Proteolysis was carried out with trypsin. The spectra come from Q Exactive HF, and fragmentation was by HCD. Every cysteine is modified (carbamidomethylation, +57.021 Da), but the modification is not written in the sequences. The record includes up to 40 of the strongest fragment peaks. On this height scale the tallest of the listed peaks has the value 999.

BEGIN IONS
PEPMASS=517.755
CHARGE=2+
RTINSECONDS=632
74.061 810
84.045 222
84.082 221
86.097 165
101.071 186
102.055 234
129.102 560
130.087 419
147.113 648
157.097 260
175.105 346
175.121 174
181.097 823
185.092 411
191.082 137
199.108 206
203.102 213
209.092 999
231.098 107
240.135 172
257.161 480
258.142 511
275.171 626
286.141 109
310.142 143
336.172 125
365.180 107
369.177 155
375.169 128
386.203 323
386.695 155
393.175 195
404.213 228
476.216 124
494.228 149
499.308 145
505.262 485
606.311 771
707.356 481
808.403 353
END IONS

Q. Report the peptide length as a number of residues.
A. A total of 9 residues.

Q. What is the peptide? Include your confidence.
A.
- EPTTTTEQK 0.99

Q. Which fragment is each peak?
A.
m/z 209.092: b2-H2O
m/z 74.061: Imm-T
m/z 606.311: y5
m/z 147.113: y1
m/z 275.171: y2
m/z 129.102: y1-H2O
m/z 258.142: y2-NH3
m/z 505.262: y4
m/z 707.356: y6
m/z 257.161: y2-H2O
m/z 130.087: y1-NH3
m/z 185.092: internal TT-H2O
m/z 808.403: y7
m/z 386.203: y3-H2O
m/z 102.055: a1
m/z 404.213: y3
m/z 84.045: Imm-E-H2O
m/z 84.082: Imm-K-NH3
m/z 203.102: internal TT
m/z 199.108: a2
m/z 101.071: Imm-Q
m/z 310.142: b3-H2O
m/z 231.098: internal TE